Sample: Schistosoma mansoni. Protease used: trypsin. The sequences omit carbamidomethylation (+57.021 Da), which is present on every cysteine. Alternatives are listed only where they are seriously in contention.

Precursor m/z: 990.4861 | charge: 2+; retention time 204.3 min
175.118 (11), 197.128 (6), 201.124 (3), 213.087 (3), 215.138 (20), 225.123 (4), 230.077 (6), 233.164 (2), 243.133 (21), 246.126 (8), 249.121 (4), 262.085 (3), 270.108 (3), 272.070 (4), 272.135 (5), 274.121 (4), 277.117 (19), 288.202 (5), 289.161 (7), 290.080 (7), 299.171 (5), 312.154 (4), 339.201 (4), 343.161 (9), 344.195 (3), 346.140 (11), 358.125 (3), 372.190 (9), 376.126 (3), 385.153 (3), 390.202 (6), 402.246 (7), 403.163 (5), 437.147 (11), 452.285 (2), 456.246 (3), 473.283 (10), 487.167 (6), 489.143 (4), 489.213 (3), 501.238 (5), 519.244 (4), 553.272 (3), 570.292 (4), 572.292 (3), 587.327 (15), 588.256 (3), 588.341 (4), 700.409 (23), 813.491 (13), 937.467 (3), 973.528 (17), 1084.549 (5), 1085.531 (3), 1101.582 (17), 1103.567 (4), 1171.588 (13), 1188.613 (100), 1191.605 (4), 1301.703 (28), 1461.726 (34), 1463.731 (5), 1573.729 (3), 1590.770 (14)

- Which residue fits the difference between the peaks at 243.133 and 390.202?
  Subtraction gives 147.069, which matches the residue mass of phenylalanine (F) (147.068).

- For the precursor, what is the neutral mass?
  1978.958 Da. Working: subtract the proton mass 1.00728 from the m/z, then multiply by 2.

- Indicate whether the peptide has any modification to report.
  No reportable modification.

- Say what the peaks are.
  175.118 y1, 201.124 int IS, 215.138 a2, 225.123 b2-H2O, 243.133 b2, 246.126 int CI-CO, 249.121 int FE-CO, 262.085 int EC-CO, 272.070 int EC-H2O, 272.135 y2-NH3, 274.121 int CI, 277.117 int FE, 289.161 y2, 290.080 int EC, 299.171 int LNA, 372.190 b3-H2O, 376.126 int SQC, 385.153 int ECI-H2O, 390.202 b3, 402.246 y3, 403.163 int ECI, 437.147 int FEC, 473.283 y4, 489.213 int CISQ, 501.238 b4-H2O, 519.244 b4, 587.327 y5, 700.409 y6, 813.491 y7, 973.528 y8, 1084.549 y9-NH3, 1101.582 y9, 1171.588 y10-NH3, 1188.613 y10, 1301.703 y11, 1461.726 y12, 1590.770 y13

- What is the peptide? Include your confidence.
  ELFECISQCILNALNR
Confidence: 0.99
Also possible: nothing close

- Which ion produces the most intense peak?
  m/z 1188.613 = y10; the last 10 residues (SQCILNALNR), charge 1+.

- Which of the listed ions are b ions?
  b2, b3 and b4.